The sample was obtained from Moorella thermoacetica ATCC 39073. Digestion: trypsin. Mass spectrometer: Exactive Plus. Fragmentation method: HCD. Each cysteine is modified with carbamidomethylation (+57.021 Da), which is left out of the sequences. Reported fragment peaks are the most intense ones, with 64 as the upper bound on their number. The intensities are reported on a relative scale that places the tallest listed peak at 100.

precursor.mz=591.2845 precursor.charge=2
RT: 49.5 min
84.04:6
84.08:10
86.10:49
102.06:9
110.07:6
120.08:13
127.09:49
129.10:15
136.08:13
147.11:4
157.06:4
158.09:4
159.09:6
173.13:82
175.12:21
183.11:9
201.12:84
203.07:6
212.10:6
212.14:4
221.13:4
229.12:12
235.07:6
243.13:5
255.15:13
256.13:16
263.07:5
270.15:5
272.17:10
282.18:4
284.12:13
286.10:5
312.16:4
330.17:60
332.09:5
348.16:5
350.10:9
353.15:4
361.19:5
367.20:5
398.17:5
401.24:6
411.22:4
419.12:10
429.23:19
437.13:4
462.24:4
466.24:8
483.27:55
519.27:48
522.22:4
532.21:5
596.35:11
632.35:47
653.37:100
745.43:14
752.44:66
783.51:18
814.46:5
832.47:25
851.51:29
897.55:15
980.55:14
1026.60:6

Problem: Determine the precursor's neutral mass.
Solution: It comes to 1180.554 Da, via (m/z − 1.00728) × 2.

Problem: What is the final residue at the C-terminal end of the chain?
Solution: It is arginine (R).

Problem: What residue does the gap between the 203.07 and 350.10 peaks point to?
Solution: Difference 147.03, in line with methionine (M) with oxidation (residue mass 147.04).

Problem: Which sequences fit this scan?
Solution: {"SDM(ox)SLIGTWR": "99%"}

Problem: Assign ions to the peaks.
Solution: {"86.10": "Imm-L/I", "158.09": "y1-NH3", "159.09": "Imm-W", "175.12": "y1", "203.07": "b2", "286.10": "b3-CH4SO", "332.09": "b3-H2O", "348.16": "int(M(ox)SL)", "350.10": "b3", "361.19": "y2", "419.12": "b4-H2O", "437.13": "b4", "462.24": "y3", "519.27": "y4", "532.21": "b5-H2O", "632.35": "y5", "745.43": "y6", "814.46": "y7-H2O", "832.47": "y7"}
Likely interfering peptide: SLEVVGLPNPR (2+, m/z 590.84): b2 201.12, y2 272.17, b3 330.17, b4 429.23, y4 483.27, y5 596.35, y6 653.37, y7 752.44, y8 851.51, y9 980.55